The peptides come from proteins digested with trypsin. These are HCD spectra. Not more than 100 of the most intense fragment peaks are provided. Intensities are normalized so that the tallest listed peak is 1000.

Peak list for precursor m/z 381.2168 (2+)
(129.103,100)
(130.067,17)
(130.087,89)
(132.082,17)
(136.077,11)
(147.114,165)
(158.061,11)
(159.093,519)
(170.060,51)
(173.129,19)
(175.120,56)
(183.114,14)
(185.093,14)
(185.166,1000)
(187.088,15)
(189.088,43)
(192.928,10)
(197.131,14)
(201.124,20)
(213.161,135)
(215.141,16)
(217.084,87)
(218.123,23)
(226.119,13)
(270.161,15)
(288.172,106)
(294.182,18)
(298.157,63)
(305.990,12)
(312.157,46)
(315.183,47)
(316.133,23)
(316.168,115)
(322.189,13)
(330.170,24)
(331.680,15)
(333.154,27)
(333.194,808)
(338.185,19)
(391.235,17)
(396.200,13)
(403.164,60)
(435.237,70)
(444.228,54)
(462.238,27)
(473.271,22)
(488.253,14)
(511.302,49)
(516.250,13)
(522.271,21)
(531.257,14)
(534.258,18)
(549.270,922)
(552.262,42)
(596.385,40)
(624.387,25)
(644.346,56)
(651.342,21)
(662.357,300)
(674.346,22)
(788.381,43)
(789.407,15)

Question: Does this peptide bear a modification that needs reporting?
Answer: No.

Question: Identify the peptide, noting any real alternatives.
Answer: VLSEWK
Confidence: firm, 99%

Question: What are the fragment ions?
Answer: 147.114 -> y1, 333.194 -> y2, 462.238 -> y3, 549.270 -> y4, 662.357 -> y5, 331.680 -> y5(2+), 213.161 -> b2, 129.103 -> y1-H2O, 130.087 -> y1-NH3, 315.183 -> y2-H2O, 316.168 -> y2-NH3, 444.228 -> y3-H2O, 531.257 -> y4-H2O, 644.346 -> y5-H2O, 185.166 -> a2, 173.129 -> internal LS-CO, 183.114 -> internal LS-H2O, 189.088 -> internal SE-CO, 201.124 -> internal LS, 217.084 -> internal SE, 312.157 -> internal LSE-H2O, 316.133 -> internal EW, 330.170 -> internal LSE, 403.164 -> internal SEW, 516.250 -> internal LSEW, 159.093 -> W immonium

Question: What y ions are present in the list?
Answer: y1, y2, y3, y4 and y5.

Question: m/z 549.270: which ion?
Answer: The peak at m/z 549.270 comes from y4, that is, the last 4 residues (SEWK), charge 1+.

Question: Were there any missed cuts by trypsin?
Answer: None were missed.

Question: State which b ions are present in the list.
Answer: b2.